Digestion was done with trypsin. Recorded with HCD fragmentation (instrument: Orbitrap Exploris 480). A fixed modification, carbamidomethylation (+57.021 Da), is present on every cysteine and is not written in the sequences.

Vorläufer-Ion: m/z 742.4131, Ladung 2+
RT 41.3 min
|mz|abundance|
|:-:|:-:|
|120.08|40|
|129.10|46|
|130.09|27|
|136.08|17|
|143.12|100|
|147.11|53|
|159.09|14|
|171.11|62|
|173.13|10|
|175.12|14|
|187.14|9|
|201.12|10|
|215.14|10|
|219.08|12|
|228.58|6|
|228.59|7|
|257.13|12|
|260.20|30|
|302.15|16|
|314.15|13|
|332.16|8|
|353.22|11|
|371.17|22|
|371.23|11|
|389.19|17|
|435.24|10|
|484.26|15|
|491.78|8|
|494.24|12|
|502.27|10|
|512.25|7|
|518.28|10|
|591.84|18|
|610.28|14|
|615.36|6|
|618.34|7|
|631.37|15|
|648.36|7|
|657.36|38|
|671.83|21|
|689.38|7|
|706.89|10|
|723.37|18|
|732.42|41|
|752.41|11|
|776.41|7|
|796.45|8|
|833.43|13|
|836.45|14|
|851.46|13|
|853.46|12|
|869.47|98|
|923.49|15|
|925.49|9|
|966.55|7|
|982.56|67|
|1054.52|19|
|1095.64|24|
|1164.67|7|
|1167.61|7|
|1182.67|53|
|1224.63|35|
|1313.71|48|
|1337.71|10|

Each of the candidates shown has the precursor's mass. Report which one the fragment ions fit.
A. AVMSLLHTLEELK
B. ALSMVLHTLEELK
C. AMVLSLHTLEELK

Answer A: AVMSLLHTLEELK. Matched b and y ions by option: 25 for A, 17 for B and 20 for C.

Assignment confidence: 0.99
Peak annotations: 129.10 is y1-18 | 130.09 is y1-17 | 143.12 is a2 | 147.11 is y1 | 171.11 is b2 | 173.13 is int SL-28 | 187.14 is int TL-28 | 201.12 is int SL | 215.14 is int TL | 219.08 is int MS | 260.20 is y2 | 302.15 is b3 | 314.15 is int MSL-18 | 332.16 is int MSL | 371.17 is b4-18 | 371.23 is y3-18 | 389.19 is b4 | 435.24 is y7^2 | 484.26 is b5-18 | 491.78 is y8^2 | 502.27 is b5 | 518.28 is y4 | 591.84 is y10^2 | 615.36 is b6 | 631.37 is y5 | 648.36 is y11-18^2 | 657.36 is y11^2 | 706.89 is y12^2 | 732.42 is y6 | 752.41 is b7 | 851.46 is y7-18 | 853.46 is b8 | 869.47 is y7 | 966.55 is b9 | 982.56 is y8 | 1095.64 is y9 | 1164.67 is y10-18 | 1182.67 is y10 | 1224.63 is b11 | 1313.71 is y11 | 1337.71 is b12